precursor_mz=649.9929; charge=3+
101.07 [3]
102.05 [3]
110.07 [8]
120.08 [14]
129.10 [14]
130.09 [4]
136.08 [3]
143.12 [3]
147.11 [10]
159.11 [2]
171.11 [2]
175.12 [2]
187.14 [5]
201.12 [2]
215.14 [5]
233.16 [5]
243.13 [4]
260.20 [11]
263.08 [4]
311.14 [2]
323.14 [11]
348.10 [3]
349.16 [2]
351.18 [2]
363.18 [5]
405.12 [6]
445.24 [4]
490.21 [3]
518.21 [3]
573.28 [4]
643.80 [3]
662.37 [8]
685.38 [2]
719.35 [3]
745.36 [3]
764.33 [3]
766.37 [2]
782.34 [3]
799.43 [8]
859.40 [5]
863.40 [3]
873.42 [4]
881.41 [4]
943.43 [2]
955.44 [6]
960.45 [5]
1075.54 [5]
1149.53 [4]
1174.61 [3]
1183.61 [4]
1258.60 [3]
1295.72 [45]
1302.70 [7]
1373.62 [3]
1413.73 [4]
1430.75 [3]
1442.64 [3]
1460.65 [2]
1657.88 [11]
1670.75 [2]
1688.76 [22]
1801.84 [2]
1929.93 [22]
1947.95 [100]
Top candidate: C(+39.99)FGGLQKVFEHSSVELK
How sure: 70%
Ion assignments:
101.07 [3] [Q immonium]
102.05 [3] [E immonium]
110.07 [8] [H immonium]
120.08 [14] [F immonium]
129.10 [14] [y1-18]
130.09 [4] [y1-17]
136.08 [3] [?]
143.12 [3] [?]
147.11 [10] [y1]
159.11 [2] [?]
171.11 [2] [?]
175.12 [2] [?]
187.14 [5] [?]
201.12 [2] [?]
215.14 [5] [?]
233.16 [5] [?]
243.13 [4] [?]
260.20 [11] [y2]
263.08 [4] [a2]
311.14 [2] [?]
323.14 [11] [?]
348.10 [3] [b3]
349.16 [2] [?]
351.18 [2] [?]
363.18 [5] [?]
405.12 [6] [b4]
445.24 [4] [?]
490.21 [3] [a5]
518.21 [3] [b5]
573.28 [4] [?]
643.80 [3] [b11^2+]
662.37 [8] [y6]
685.38 [2] [?]
719.35 [3] [?]
745.36 [3] [?]
764.33 [3] [?]
766.37 [2] [?]
782.34 [3] [?]
799.43 [8] [y7]
859.40 [5] [?]
863.40 [3] [?]
873.42 [4] [b8]
881.41 [4] [?]
943.43 [2] [?]
955.44 [6] [?]
960.45 [5] [?]
1075.54 [5] [y9]
1149.53 [4] [b10]
1174.61 [3] [y10]
1183.61 [4] [?]
1258.60 [3] [?]
1295.72 [45] [?]
1302.70 [7] [y11]
1373.62 [3] [b12]
1413.73 [4] [y12-17]
1430.75 [3] [y12]
1442.64 [3] [b13-18]
1460.65 [2] [b13]
1657.88 [11] [y15]
1670.75 [2] [b15-18]
1688.76 [22] [b15]
1801.84 [2] [b16]
1929.93 [22] [?]
1947.95 [100] [prec]

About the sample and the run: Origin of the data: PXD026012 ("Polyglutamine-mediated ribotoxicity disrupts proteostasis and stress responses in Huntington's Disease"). Species listed for the study: Homo sapiens and Mus musculus. Experimental condition: method: HCD, Orbitrap MS/MS peak list (MaxQuant). The protease used was trypsin. Fragment m/z values are singly charged equivalents where a charge could be assigned, and as recorded otherwise.